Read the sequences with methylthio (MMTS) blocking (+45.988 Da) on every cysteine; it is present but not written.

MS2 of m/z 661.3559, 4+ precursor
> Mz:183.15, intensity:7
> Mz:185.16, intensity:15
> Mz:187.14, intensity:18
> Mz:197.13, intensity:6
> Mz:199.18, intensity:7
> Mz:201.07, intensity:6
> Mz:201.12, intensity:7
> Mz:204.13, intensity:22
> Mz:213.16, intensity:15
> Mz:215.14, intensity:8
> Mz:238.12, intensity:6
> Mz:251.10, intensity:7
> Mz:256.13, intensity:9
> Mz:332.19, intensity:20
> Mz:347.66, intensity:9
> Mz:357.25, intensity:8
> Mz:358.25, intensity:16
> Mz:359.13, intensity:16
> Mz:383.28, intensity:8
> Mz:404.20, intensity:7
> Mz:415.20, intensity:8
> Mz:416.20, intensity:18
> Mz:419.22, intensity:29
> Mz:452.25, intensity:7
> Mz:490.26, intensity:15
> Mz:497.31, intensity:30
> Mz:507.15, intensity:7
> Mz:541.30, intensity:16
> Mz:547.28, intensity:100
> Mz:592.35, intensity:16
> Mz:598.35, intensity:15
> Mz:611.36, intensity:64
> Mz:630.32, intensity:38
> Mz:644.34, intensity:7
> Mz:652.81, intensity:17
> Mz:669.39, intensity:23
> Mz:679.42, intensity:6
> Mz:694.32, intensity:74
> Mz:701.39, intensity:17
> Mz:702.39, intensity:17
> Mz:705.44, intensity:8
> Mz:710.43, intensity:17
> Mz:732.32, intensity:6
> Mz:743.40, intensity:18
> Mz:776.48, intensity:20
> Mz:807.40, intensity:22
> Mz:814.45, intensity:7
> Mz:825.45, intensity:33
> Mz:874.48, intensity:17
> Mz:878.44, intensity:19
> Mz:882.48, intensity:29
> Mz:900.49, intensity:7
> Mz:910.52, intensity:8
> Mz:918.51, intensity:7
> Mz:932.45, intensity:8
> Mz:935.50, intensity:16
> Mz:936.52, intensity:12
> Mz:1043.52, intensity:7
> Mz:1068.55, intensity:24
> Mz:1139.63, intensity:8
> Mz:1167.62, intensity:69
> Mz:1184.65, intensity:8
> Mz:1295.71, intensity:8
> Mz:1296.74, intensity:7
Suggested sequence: RILNNVDGWVKPGTLTALM(ox)GASGAGK (0.99)
Mods: oxidation on M19
Chemical formula: C115H192N34O35S
Theoretical neutral mass: 2641.4010 Da
Share of listed intensity explained: 68%
Neutral mass: 2641.394 Da
Residues whose order the peaks leave open: R1-L3, P12-T16, G23-A24, G25-K26
Annotation: y2 at 204.13; y4 at 332.19; y5 at 419.22; y6 at 490.26; y7 at 547.28; y8 at 694.32; y8++ at 347.66; y9 at 807.40; y9++ at 404.20; y10 at 878.44; b3 at 383.28; b4 at 497.31; b5 at 611.36; b6 at 710.43; b7 at 825.45; b8 at 882.48; b9 at 1068.55; b10 at 1167.62; b11 at 1295.71; b17++ at 918.51; y8-CH4SO at 630.32; y9-CH4SO at 743.40; b16-NH3++ at 874.48; a10 at 1139.63; int(TL-CO) at 187.14; int(TL-H2O) at 197.13; int(TL) at 215.14; int(PGT-H2O) at 238.12; int(PGT) at 256.13; int(DGW) at 359.13; int(PGTLTA) at 541.30

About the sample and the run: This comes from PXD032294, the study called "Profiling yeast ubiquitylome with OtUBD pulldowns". Source organism: Saccharomyces cerevisiae. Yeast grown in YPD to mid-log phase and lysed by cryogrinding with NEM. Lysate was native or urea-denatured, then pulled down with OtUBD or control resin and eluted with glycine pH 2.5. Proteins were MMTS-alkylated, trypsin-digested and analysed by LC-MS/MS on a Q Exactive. Digestion: trypsin. The data come from Q Exactive.